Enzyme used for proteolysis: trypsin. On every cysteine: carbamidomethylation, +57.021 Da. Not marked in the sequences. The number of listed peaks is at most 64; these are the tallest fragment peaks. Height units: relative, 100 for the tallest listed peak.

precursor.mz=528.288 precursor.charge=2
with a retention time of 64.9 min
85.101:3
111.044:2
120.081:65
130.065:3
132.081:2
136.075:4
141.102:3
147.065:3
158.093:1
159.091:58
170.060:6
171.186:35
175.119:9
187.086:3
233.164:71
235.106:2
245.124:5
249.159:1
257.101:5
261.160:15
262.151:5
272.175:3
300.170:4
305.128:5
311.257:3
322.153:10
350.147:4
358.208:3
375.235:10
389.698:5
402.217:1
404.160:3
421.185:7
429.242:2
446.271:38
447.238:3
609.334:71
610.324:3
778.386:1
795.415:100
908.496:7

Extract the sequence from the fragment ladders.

The 2+ precursor at m/z 528.288 corresponds to a neutral mass of 1054.561 Da.

Start at 19.018 (water plus a proton) and follow the y series from the C-terminus:
y1 175.119: +156.101 = R
y2 262.151: +87.032 = S
y3 375.235: +113.084 = L/I
y4 446.271: +71.036 = A
y5 609.334: +163.063 = Y
y6 795.415: +186.081 = W
y7 908.496: +113.081 = L/I
Beyond the last y ion, up to the whole peptide (MH+): 147.07 = F

b series | from N-terminus | start H+ (1.007):
b2 261.160: +260.153 = tentatively F + L/I, order unknown
b3 447.238: +186.078 = W

Answer: the peptide is FLWYAISR, with calculated mass 1054.560 Da. The ladders do not distinguish L from I.

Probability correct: 0.99
Peak annotations: 120.081 (Imm-F); 136.075 (Imm-Y); 158.093 (y_1-NH3); 159.091 (Imm-W); 175.119 (y_1); 233.164 (a_2); 235.106 (int YA); 245.124 (y_2-NH3); 261.160 (b_2); 262.151 (y_2); 272.175 (int LW-CO); 300.170 (int LW); 322.153 (int WY-CO); 350.147 (int WY); 358.208 (y_3-NH3); 375.235 (y_3); 389.698 (y_6-NH3++); 421.185 (int WYA); 429.242 (y_4-NH3); 446.271 (y_4); 447.238 (b_3); 609.334 (y_5); 778.386 (y_6-NH3); 795.415 (y_6); 908.496 (y_7)